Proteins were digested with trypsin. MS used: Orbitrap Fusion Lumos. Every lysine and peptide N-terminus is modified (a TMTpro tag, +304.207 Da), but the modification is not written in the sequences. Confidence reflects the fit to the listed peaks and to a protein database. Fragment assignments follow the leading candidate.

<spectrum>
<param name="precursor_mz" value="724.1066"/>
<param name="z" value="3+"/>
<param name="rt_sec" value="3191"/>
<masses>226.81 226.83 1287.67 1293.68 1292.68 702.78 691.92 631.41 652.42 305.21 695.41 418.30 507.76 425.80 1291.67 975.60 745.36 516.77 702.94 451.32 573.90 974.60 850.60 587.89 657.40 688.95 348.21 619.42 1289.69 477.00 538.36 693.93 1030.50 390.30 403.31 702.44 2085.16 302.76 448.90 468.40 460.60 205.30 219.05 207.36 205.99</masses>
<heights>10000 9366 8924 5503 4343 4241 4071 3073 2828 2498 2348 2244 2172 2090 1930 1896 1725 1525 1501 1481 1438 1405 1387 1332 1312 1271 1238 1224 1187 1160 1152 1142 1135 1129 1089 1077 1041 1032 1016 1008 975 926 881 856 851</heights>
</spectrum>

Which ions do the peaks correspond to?
y1 at 451.32, y3 at 695.41, y3(2+) at 348.21, b1 at 418.30, b2 at 850.60, b2(2+) at 425.80, b4(2+) at 538.36, b5(2+) at 587.89, b6(2+) at 652.42, b7(2+) at 702.94, y3-CH4SO at 631.41, y4-CH4SO at 702.44, a1 at 390.30, parent-CH4SO(3+) at 702.78, cleaved tag at 305.21

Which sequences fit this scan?
IKPQVETAPM[Oxidation]K, probability 99%

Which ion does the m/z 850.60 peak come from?
The ion b2 gives the peak at m/z 850.60; it corresponds to the first 2 residues (IK), charge 1+.

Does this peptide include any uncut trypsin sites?
Missed sites: 0.

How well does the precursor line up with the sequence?
With a calculated m/z of 724.1077, the error comes to -1.5 ppm.

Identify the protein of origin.
Putative alcohol dehydrogenase I (adh, Q6MJG4), residues 300 to 310.